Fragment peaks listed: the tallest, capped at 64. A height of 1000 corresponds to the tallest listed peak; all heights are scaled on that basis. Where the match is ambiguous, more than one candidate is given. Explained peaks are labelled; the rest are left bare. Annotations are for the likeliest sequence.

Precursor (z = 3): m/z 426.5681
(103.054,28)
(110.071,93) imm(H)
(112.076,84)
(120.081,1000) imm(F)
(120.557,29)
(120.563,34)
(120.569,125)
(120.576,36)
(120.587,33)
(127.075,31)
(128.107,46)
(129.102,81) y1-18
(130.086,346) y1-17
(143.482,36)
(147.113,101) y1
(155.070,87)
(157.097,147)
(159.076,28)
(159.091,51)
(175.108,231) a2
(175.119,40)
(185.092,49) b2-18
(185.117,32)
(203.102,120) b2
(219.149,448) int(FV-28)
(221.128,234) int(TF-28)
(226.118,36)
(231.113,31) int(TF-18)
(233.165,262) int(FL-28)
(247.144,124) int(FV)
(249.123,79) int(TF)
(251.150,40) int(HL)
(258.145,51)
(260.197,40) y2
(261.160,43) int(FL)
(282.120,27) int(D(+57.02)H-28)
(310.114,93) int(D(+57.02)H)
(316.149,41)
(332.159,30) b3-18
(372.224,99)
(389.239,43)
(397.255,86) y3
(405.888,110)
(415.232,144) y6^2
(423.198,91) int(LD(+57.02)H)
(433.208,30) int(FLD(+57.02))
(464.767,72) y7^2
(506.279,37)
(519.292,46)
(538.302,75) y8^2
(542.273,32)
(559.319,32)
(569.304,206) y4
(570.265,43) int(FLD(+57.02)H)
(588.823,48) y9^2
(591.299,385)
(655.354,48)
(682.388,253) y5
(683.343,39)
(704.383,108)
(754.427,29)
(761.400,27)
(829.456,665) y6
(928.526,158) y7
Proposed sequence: TTFVFLD(+57.02)HLK
Conf.: 85%
Competing matches: TTFVFLDH(+57.02)LK 5%
These differ only in where the modification sits.
Modifications: carbamidomethylation on D7
Formula: C61H92N14O16
Mass error: +0.7 ppm
Share of listed intensity explained: 72%
Bond coverage: 9 of 9
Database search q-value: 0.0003
From protein: Chromosome condensation protein dpy-27 (dpy-27, P48996)
Position in protein: 675-684
Protein's organism: Caenorhabditis elegans
Order taken from the database: none

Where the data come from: Organism(s): Caenorhabditis elegans. Recorded for this sample: treatment: BS3 cross-linking; dose: 0.5 mM BS3; extract: in-gel trypsin digest of cross-linked bands. The sample was digested using trypsin. Analysis was carried out on Orbitrap Ascend.